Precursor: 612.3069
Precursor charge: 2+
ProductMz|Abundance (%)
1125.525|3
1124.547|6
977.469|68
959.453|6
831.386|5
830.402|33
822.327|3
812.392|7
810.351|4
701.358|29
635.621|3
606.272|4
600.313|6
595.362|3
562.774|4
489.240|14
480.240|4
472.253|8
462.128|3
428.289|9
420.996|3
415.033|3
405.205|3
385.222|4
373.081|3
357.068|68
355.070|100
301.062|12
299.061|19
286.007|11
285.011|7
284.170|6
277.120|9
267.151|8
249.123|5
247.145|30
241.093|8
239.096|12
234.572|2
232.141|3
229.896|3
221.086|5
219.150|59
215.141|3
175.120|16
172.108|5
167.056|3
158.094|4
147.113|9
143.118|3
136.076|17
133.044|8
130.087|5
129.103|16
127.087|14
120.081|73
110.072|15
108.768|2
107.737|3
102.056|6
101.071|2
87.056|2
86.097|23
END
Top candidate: VFFETQSTHK
Confidence: 0.99
Modifications: none
Formula: C56H82N14O17
Monoisotopic mass: 1222.5982 Da
Error: +0.8 ppm
Intensity explained: 51%
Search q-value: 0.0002
Peak labels: 101.071 -> Imm-Q | 102.056 -> Imm-E | 110.072 -> Imm-H | 120.081 -> Imm-F | 129.103 -> y1-H2O | 130.087 -> y1-NH3 | 147.113 -> y1 | 219.150 -> a2 | 247.145 -> b2 | 249.123 -> internal FE-CO | 277.120 -> internal FE | 284.170 -> y2 | 385.222 -> y3 | 472.253 -> y4 | 480.240 -> y8-H2O 2+ | 489.240 -> y8 2+ | 562.774 -> y9 2+ | 600.313 -> y5 | 701.358 -> y6 | 812.392 -> y7-H2O | 830.402 -> y7 | 959.453 -> y8-H2O | 977.469 -> y8 | 1124.547 -> y9

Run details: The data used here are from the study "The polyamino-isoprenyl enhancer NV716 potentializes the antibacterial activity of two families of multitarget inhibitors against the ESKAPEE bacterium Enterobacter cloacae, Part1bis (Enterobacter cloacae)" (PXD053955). Source organism: Enterobacter cloacae. The proteins were cleaved with trypsin. Data were collected on Q Exactive Plus. Peaks come from MaxQuant's processed lists, in which most multiply charged fragments are given as 1+.